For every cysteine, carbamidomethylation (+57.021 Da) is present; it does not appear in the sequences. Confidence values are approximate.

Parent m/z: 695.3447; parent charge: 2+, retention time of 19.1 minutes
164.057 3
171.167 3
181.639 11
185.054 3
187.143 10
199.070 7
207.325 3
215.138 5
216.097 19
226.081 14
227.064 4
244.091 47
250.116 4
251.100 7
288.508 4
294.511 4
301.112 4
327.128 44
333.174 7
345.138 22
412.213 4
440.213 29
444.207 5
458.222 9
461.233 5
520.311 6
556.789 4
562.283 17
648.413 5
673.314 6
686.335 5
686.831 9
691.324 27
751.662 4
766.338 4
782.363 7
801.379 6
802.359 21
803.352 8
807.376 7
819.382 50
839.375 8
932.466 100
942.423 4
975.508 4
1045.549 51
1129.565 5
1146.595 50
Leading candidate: NETIIQETQGEK 0.99
PTMs: none; Error: -2.5 ppm; Precursor neutral mass: 1388.675 Da
Fragment annotation:
187.143  internal-TI-CO
215.138  internal-TI
216.097  a2
226.081  b2-H2O
227.064  b2-NH3
244.091  b2
327.128  b3-H2O
333.174  y3
345.138  b3
440.213  b4-H2O
444.207  y4-NH3
458.222  b4
461.233  y4
562.283  y5
673.314  y6-H2O
686.335  precursor-H2O++
686.831  precursor-NH3++
691.324  y6
801.379  y7-H2O
802.359  y7-NH3
819.382  y7
932.466  y8
1045.549  y9
1129.565  y10-NH3
1146.595  y10

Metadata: Sample origin: Saccharomyces cerevisiae. Experimental condition: strain: BY4741; material: isolated vacuoles; genotype: vps35 deletion; time: stationary phase. The protein sample was treated with trypsin for digestion. Instrument = Orbitrap Eclipse; fragmentation = HCD.